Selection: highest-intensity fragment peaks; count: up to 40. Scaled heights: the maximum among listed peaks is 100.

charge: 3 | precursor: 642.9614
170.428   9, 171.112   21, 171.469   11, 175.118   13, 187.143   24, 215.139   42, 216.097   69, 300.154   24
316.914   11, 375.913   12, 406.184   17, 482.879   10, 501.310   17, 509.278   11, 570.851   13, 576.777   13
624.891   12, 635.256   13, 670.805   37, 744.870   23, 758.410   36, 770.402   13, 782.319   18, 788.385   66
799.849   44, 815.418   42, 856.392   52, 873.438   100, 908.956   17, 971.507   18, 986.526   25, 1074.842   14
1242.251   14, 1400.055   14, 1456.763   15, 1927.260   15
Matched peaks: y1 +R 175.118, y3 +AC[+57.0215] 406.184, y5 +ND 635.256, y6 +F 782.319, y9(2+) +IEK 576.777, y11(2+) +MG 670.805, y13(2+) +EE 799.849, y14(2+) +I 856.392, b2 +SQ 216.097
Leading candidate: SQIEEMGIEKFNDAC[+57.0215]R
Estimated probability: 99%
Mods: carbamidomethylation on C15
Calculated mass: 1925.8611 Da
Error: +0.6 ppm
Bonds covered: 8 of 15
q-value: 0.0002
Neutral mass: 1925.862 Da
Order not shown by the fragments: S1-Q2, M6-G7, I8-K10, N12-D13, A14-C15
Probable co-eluting peptide: VAELDQELAAAR (2+), giving b2 171.112, b3 300.154, y5 501.310, y7 758.410, y8 873.438, y9 986.526

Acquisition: The origin of the sample is Mycolicibacterium smegmatis. Recorded for this sample: material: cells; genotype: wild type (untagged); time: stationary phase (24 h); medium: Middlebrook 7H9 with 0.2% glycerol and 0.05% Tween 80; extract: anti-FLAG immunoprecipitation eluate. The protein sample was treated with trypsin for digestion. Instrument: Orbitrap Fusion Lumos; fragmentation: HCD.